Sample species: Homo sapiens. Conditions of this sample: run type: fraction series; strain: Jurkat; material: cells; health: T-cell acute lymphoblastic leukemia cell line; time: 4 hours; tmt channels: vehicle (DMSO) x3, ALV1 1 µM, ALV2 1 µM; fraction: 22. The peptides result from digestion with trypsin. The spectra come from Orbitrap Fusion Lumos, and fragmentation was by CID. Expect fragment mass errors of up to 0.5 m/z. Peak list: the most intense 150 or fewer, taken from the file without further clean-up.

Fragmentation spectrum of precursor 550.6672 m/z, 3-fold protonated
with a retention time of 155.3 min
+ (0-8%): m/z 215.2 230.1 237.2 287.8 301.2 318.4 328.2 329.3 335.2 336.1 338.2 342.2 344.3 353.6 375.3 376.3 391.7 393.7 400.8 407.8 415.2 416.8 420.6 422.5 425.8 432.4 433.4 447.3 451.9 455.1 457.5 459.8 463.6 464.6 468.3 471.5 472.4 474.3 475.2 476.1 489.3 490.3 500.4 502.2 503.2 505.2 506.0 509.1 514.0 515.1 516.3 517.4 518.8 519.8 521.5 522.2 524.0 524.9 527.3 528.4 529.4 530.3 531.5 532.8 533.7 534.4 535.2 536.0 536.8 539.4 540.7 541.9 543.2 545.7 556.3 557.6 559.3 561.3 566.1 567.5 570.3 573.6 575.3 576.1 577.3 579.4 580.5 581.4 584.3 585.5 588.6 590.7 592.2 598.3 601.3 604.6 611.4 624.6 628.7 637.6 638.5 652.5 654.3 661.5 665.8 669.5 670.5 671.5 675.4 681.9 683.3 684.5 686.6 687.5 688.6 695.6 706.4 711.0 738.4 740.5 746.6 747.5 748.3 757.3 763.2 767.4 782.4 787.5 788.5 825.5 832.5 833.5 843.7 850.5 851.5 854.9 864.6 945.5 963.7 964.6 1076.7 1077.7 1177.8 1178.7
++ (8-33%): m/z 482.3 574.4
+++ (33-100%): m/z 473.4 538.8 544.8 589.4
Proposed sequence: [+229.1629]-SFIEGSLLTPK[+229.1629]
Match confidence: 99%
Not ruled out: none close
Modified residues: a TMT 6/10/11-plex tag on the N-terminus and a TMT 6/10/11-plex tag on K11
Formula: C71[13C]8H130N14[15N]2O21
Calculated monoisotopic mass: 1648.9806 Da
Bonds covered: 5 of 10
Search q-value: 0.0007
Protein match: Oxysterol-binding protein 2 (OSBP2, Q969R2)
Protein positions: 430-440
Species: Homo sapiens
Peak labels:
237.2: y2^2
287.8: y3^2
376.3: y1
473.4: y2
474.3: y2 M+1
482.3: b7^2
538.8: b8^2
544.8: parent-H2O^3
574.4: y3
575.3: y3 M+1
580.5: b9-H2O^2
589.4: b9^2
687.5: y4
688.6: y4 M+1
850.5: b6
851.5: b6 M+1
963.7: b7
964.6: b7 M+1